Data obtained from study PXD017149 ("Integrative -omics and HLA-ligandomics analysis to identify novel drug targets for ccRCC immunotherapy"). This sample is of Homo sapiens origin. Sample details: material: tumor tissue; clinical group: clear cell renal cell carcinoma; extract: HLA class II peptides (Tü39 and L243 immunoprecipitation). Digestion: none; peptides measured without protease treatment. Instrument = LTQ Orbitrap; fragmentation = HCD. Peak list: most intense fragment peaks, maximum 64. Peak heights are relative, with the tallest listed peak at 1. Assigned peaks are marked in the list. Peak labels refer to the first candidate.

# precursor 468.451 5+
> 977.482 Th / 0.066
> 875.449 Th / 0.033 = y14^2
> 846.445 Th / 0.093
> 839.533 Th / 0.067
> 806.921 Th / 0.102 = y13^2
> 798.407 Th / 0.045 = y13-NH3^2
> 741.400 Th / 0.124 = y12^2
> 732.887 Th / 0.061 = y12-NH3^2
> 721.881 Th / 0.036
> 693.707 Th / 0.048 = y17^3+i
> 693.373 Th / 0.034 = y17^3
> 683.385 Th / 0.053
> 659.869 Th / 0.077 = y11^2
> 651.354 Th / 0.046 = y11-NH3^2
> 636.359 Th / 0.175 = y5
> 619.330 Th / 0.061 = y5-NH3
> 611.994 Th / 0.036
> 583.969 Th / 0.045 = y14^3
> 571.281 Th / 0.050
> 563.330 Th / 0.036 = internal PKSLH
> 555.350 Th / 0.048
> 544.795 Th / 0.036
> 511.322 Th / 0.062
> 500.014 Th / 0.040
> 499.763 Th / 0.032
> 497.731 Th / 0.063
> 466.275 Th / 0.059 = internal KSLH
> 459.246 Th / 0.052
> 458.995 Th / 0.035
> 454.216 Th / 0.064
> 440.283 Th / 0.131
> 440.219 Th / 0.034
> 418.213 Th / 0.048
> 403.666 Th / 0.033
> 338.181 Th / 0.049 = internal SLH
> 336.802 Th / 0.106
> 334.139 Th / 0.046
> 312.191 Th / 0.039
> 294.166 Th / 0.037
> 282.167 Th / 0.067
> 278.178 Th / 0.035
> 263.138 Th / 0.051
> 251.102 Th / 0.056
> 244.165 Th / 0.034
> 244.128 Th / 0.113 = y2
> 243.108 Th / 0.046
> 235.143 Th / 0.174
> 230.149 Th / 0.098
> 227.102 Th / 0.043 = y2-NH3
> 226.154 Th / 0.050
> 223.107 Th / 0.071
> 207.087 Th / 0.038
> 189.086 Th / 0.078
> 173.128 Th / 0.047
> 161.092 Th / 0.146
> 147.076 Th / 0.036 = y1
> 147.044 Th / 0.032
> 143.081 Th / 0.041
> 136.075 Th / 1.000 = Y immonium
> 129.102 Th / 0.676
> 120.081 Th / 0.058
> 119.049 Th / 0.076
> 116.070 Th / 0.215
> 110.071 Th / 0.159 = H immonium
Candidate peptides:
#1 YPKSLHMYANRLLDHRVPQ (strong)
Modifications: none | Formula: C105H164N32O27S | Calculated monoisotopic mass: 2337.2164 Da | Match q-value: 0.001 | Observed mass: 2337.219 Da